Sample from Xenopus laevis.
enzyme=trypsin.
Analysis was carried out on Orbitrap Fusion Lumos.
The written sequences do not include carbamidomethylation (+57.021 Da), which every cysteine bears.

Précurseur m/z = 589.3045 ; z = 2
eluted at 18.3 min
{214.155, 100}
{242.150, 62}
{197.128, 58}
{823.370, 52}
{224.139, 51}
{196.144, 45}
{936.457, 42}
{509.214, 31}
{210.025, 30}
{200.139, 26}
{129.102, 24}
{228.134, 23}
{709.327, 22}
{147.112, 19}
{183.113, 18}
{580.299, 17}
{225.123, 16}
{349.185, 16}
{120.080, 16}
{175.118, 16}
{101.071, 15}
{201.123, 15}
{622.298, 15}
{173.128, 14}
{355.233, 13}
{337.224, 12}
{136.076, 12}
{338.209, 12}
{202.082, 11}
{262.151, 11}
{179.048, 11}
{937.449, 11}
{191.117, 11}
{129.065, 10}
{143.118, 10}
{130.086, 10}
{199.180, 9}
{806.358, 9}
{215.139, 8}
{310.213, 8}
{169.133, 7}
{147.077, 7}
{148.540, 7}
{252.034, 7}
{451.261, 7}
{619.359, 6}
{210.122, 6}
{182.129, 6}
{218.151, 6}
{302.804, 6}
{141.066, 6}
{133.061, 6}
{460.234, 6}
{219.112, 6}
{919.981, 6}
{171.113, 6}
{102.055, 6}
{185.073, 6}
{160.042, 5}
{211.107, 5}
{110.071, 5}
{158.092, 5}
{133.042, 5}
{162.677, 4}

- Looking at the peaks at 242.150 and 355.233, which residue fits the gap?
  Delta = 113.083; match: leucine or isoleucine (L/I) (residue mass 113.084).

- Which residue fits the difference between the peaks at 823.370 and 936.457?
  A difference of 113.087 is observed; it matches leucine or isoleucine (L/I), residue mass 113.084.

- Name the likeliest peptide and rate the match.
  QLINSLCSSR
Estimated probability: 0.99

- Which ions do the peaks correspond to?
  {"175.118": "y(1)", "262.151": "y(2)", "349.185": "y(3)", "509.214": "y(4)", "622.298": "y(5)", "709.327": "y(6)", "823.370": "y(7)", "936.457": "y(8)", "242.150": "b(2)", "355.233": "b(3)", "158.092": "y(1)-NH3", "224.139": "b(2)-H2O", "225.123": "b(2)-NH3", "337.224": "b(3)-H2O", "338.209": "b(3)-NH3", "451.261": "b(4)-H2O", "101.071": "a(1)", "214.155": "a(2)", "580.299": "parent-H2O^2", "173.128": "internal SL-CO", "183.113": "internal SL-H2O", "200.139": "internal IN-CO", "201.123": "internal SL", "202.082": "internal NS", "228.134": "internal IN", "133.042": "imm C(cam)"}

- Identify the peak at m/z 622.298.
  Ion y(5) is the peak at m/z 622.298: the last 5 residues (LCSSR), charge 1+.

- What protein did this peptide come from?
  FA complementation group I L homeolog (fanci.L, D2JYR7), residues 158 to 167.